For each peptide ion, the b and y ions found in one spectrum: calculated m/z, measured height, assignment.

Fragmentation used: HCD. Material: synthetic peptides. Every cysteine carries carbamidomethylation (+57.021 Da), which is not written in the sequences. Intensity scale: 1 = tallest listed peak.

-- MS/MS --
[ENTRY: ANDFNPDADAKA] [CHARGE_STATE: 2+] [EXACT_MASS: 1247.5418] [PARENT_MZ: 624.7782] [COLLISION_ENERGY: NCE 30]
"m/z","abundance","Annotation"
"186.087","0.270","b_2"
"218.150","0.100","y_2"
"289.187","0.140","y_3"
"301.114","0.490","b_3"
"401.190","0.020","y_8^2"
"404.214","0.080","y_4"
"448.183","0.070","b_4"
"475.251","0.120","y_5"
"562.226","0.050","b_5"
"589.260","0.010","y_11^2"
"590.278","0.050","y_6"
"687.331","1.000","y_7"
"801.374","0.370","y_8"
"948.442","0.190","y_9"
"1063.469","0.230","y_10"

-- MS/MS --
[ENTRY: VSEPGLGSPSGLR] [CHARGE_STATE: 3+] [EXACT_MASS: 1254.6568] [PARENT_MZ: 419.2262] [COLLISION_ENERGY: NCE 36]
"m/z","abundance","Annotation"
"175.119","1.000","y_1"
"187.108","0.349","b_2"
"265.158","0.128","y_5^2"
"345.224","0.302","y_3"
"432.257","0.267","y_4"
"470.764","0.233","y_10^2"
"529.309","0.256","y_5"
"616.341","0.116","y_6"
"673.363","0.593","y_7"
"727.362","0.105","b_8"
"786.447","0.174","y_8"
"843.468","0.465","y_9"
"940.521","0.267","y_10"

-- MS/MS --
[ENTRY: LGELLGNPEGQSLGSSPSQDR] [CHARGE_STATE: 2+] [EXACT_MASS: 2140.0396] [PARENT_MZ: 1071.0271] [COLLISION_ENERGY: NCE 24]
"m/z","abundance","Annotation"
"171.113","0.010","b_2"
"175.119","0.060","y_1"
"290.146","0.050","y_2"
"300.155","0.150","b_3"
"413.239","0.240","b_4"
"418.204","0.030","y_3"
"505.237","0.020","y_4"
"526.324","0.170","b_5"
"583.345","0.090","b_6"
"602.289","0.420","y_5"
"689.321","0.240","y_6"
"697.388","0.290","b_7"
"722.837","0.160","y_14^2"
"776.353","0.110","y_7"
"779.858","0.040","y_15^2"
"794.441","0.020","b_8"
"808.369","0.080","y_16^2"
"833.375","0.450","y_8"
"864.911","0.170","y_17^2"
"921.453","0.140","y_18^2"
"923.483","0.090","b_9"
"946.459","0.140","y_9"
"980.505","0.030","b_10"
"985.974","0.040","y_19^2"
"1014.485","0.020","y_20^2"
"1033.491","0.310","y_10"
"1108.563","0.110","b_11"
"1161.549","0.060","y_11"
"1195.595","0.050","b_12"
"1218.571","0.250","y_12"
"1308.679","0.080","b_13"
"1347.614","0.050","y_13"
"1365.701","0.030","b_14"
"1444.666","1.000","y_14"
"1452.733","0.040","b_15"
"1539.765","0.070","b_16"
"1558.709","0.130","y_15"
"1615.731","0.370","y_16"
"1728.815","0.060","y_17"
"1966.935","0.020","b_20"

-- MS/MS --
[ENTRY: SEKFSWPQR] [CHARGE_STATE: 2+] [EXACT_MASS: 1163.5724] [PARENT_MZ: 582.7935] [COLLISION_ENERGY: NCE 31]
"m/z","abundance","Annotation"
"175.119","0.080","y_1"
"217.082","0.100","b_2"
"303.178","0.020","y_2"
"345.177","0.070","b_3"
"400.230","0.360","y_3"
"474.756","0.430","y_7^2"
"492.245","0.200","b_4"
"539.277","0.030","y_8^2"
"579.277","0.050","b_5"
"586.310","0.210","y_4"
"673.342","0.790","y_5"
"765.357","0.040","b_6"
"820.410","1.000","y_6"
"948.505","0.200","y_7"

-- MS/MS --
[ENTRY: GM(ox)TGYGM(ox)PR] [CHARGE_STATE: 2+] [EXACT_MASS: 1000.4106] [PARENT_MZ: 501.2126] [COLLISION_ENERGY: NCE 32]
"m/z","abundance","Annotation"
"175.119","0.039","y_1"
"205.064","0.658","b_2"
"272.172","0.342","y_2"
"306.112","0.158","b_3"
"320.150","0.053","y_5^2"
"348.660","0.026","y_6^2"
"363.133","0.026","b_4"
"399.184","0.026","y_7^2"
"419.207","0.079","y_3"
"476.229","0.829","y_4"
"526.197","0.013","b_5"
"639.292","0.434","y_5"
"696.313","0.908","y_6"
"797.361","1.000","y_7"

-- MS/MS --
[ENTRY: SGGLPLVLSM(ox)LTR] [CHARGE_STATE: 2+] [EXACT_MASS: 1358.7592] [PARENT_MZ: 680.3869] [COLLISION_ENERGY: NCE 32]
"m/z","abundance","Annotation"
"145.061","0.060","b_2"
"175.119","0.060","y_1"
"202.082","0.750","b_3"
"276.167","0.050","y_2"
"315.166","0.180","b_4"
"389.251","0.040","y_3"
"412.219","0.070","b_5"
"523.307","0.620","y_9^2"
"525.303","0.070","b_6"
"536.286","0.050","y_4"
"579.849","0.010","y_10^2"
"623.318","0.360","y_5"
"736.402","0.540","y_6"
"835.471","0.540","y_7"
"948.555","0.180","y_8"
"1045.607","1.000","y_9"

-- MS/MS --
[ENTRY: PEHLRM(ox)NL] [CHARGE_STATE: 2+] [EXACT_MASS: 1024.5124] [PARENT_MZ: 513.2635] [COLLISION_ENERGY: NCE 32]
"m/z","abundance","Annotation"
"132.102","0.108","y_1"
"227.103","0.441","b_2"
"246.145","0.075","y_2"
"317.177","0.054","b_5^2"
"364.162","0.301","b_3"
"390.695","0.097","b_6^2"
"400.216","1.000","y_6^2"
"447.716","0.301","b_7^2"
"464.737","0.172","y_7^2"
"477.246","0.086","b_4"
"549.281","0.344","y_4"
"633.347","0.065","b_5"
"662.365","0.538","y_5"
"799.424","0.709","y_6"
"928.467","0.344","y_7"

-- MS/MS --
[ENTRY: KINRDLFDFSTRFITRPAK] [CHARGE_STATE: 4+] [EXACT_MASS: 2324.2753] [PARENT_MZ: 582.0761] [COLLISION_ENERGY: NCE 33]
"m/z","abundance","Annotation"
"147.113","0.036","y_1"
"314.182","0.072","b_5^2"
"315.203","0.024","y_3"
"370.724","0.024","b_6^2"
"441.923","0.036","y_11^3"
"444.259","0.036","b_7^2"
"498.600","0.012","b_12^3"
"501.772","0.072","b_8^2"
"529.288","0.012","y_13^3"
"545.330","0.024","y_9^2"
"572.352","0.024","y_5"
"588.846","0.108","y_10^2"
"627.357","0.024","b_5"
"657.358","0.024","y_16^3"
"662.380","0.398","y_11^2"
"685.436","0.012","y_6"
"695.373","0.506","y_17^3"
"719.894","0.337","y_12^2"
"727.064","0.036","b_18^3"
"733.067","1.000","y_18^3"
"740.441","0.024","b_6"
"793.428","0.145","y_13^2"
"832.504","0.024","y_7"
"849.970","0.060","y_14^2"
"907.483","0.036","y_15^2"

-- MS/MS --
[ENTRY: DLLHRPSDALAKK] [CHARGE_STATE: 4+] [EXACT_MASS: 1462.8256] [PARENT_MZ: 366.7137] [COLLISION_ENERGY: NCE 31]
"m/z","abundance","Annotation"
"147.113","0.919","y_1"
"173.626","0.054","y_3^2"
"229.118","0.595","b_2"
"230.168","0.081","y_4^2"
"240.134","0.027","b_4^2"
"265.687","0.081","y_5^2"
"275.208","0.324","y_2"
"318.185","0.054","b_5^2"
"329.198","0.081","y_9^3"
"342.202","0.054","b_3"
"346.245","0.648","y_3"
"366.716","0.081","y_7^2"
"374.884","0.757","y_10^3"
"410.227","0.108","b_7^2"
"412.579","0.378","y_11^3"
"415.243","0.054","y_8^2"
"459.329","0.189","y_4"
"467.741","1.000","b_8^2"
"479.261","0.054","b_4"
"493.293","0.270","y_9^2"
"503.259","0.297","b_9^2"
"530.366","0.135","y_5"
"561.823","0.514","y_10^2"
"618.365","0.054","y_11^2"
"635.362","0.081","b_5"
"732.415","0.054","b_6"
"829.478","0.054","y_8"
"934.474","0.081","b_8"

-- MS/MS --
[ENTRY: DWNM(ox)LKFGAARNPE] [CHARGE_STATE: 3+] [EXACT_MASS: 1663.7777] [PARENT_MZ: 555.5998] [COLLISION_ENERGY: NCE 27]
"m/z","abundance","Annotation"
"148.060","0.040","y_1"
"245.113","0.090","y_2"
"302.114","0.210","b_2"
"329.169","0.020","y_6^2"
"357.680","0.020","y_7^2"
"359.156","0.010","y_3"
"402.689","0.020","b_6^2"
"416.156","0.040","b_3"
"431.214","0.050","y_8^2"
"476.223","0.010","b_7^2"
"495.262","0.080","y_9^2"
"504.734","0.010","b_8^2"
"515.257","0.040","y_4"
"540.253","0.010","b_9^2"
"551.804","0.100","y_10^2"
"563.192","0.070","b_4"
"586.294","0.120","y_5"
"625.322","0.170","y_11^2"
"653.822","0.020","b_11^2"
"657.331","0.080","y_6"
"676.276","0.050","b_5"
"682.343","1.000","y_12^2"
"710.843","0.080","b_12^2"
"714.353","0.180","y_7"
"775.383","0.020","y_13^2"
"804.371","0.020","b_6"
"861.421","0.130","y_8"
"989.516","0.010","y_9"